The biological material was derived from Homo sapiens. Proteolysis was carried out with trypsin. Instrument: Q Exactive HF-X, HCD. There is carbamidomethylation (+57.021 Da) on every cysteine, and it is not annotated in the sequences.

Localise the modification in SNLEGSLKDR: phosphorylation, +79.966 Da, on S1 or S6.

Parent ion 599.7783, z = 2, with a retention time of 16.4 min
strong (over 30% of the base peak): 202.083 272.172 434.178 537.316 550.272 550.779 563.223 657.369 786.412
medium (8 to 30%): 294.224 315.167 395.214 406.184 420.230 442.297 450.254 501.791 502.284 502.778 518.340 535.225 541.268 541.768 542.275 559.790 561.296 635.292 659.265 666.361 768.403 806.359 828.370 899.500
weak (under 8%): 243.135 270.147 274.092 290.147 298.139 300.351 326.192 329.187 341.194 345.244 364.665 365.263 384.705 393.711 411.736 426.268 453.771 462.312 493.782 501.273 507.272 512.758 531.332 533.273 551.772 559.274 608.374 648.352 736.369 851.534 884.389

The site that agrees with b2+ at 202.083, b3+ at 315.167 and y7+ at 884.389 is S6 and not S1. The modification is placed on S6, which gives SNLEGS[Phospho]LKDR.

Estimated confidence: very strong, 99%
Fragment annotation: 290.147 = y2+, 531.332 = y4+, 884.389 = y7+, 202.083 = b2+, 315.167 = b3+, 657.369 = y6-H3PO4+, 329.187 = y6-H3PO4++, 786.412 = y7-H3PO4+, 393.711 = y7-H3PO4++, 899.500 = y8-H3PO4+, 450.254 = y8-H3PO4++, 507.272 = y9-H3PO4++, 298.139 = b3-NH3+